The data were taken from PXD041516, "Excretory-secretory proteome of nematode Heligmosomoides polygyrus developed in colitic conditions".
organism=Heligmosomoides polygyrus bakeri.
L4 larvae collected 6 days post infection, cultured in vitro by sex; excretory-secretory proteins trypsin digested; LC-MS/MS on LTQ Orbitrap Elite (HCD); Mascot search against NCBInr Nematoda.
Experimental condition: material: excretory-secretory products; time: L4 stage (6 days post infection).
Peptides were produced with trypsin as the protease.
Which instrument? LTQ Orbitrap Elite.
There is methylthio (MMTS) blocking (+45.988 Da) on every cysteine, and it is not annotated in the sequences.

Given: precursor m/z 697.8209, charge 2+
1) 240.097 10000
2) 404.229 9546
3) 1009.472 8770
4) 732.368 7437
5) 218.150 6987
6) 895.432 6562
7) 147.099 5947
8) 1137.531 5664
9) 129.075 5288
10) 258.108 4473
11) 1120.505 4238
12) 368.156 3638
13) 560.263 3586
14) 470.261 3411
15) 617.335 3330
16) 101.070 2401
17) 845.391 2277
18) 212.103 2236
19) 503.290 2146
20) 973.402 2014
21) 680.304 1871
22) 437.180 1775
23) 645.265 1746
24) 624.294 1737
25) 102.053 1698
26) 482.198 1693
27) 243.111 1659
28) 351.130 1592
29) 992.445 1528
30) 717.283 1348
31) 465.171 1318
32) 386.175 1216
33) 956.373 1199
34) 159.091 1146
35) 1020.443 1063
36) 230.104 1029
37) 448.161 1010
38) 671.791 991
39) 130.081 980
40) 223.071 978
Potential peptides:
- EQQNYDNVWAK, 0.99
Mods: none; Formula: C61H87N17O21; Precursor mass error: +0.7 ppm; Share of listed intensity explained: 70%; Bond coverage: 7 of 10; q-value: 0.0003; Organism: Heligmosomoides polygyrus; Measured neutral mass: 1393.627 Da
Matched peaks: 218.15 is y2; 404.23 is y3; 617.34 is y5; 732.37 is y6; 895.43 is y7; 1009.47 is y8; 1137.53 is y9; 258.11 is b2; 992.45 is y8-NH3; 1120.51 is y9-NH3; 560.26 is y9-H2O 2+; 624.29 is y10-H2O 2+; 240.10 is b2-H2O; 368.16 is b3-H2O; 482.20 is b4-H2O; 645.27 is b5-H2O; 973.40 is b8-H2O; 102.05 is a1; 243.11 is internal QN; 101.07 is Imm-Q; 159.09 is Imm-W